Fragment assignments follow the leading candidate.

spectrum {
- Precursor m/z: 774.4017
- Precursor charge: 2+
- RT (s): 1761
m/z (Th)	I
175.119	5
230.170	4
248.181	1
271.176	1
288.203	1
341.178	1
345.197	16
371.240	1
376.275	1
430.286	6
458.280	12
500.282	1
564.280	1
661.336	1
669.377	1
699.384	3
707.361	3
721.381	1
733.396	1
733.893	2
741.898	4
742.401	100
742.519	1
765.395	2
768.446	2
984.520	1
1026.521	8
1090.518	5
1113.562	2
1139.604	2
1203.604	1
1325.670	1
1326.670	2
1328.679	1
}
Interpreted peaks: 175.119 y1; 288.203 y2; 564.280 y4; 1090.518 y9; 1203.604 y10; 345.197 b1; 458.280 b2; 669.377 b4; 768.446 b5; 984.520 b7; 1113.562 b8; 271.176 y2-NH3; 371.240 y3-CH4SO; 500.282 y4-CH4SO; 1026.521 y9-CH4SO; 1139.604 y10-CH4SO; 430.286 a2; 742.401 precursor-CH4SO^2; 765.395 precursor-H2O^2; 230.170 cleaved tag
Proposed peptides:
1. [TMT6plex]-DIPNVSEEM[Oxidation]LR, 0.99
Elemental formula: C62[13C]4H111N16[15N]O23S
Theoretical neutral mass: 1546.7864 Da
Share of listed intensity explained: 87%
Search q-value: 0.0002
Organism: Oceanidesulfovibrio marinus
Neutral mass: 1546.789 Da

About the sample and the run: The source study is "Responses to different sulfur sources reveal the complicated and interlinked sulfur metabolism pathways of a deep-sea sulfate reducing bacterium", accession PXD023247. The biological source of the sample is Oceanidesulfovibrio marinus. Conditions of this sample: run type: fraction series; strain: CS1; material: cells. Cleaved with trypsin. Mass spectrometer Q Exactive Plus, fragmentation HCD.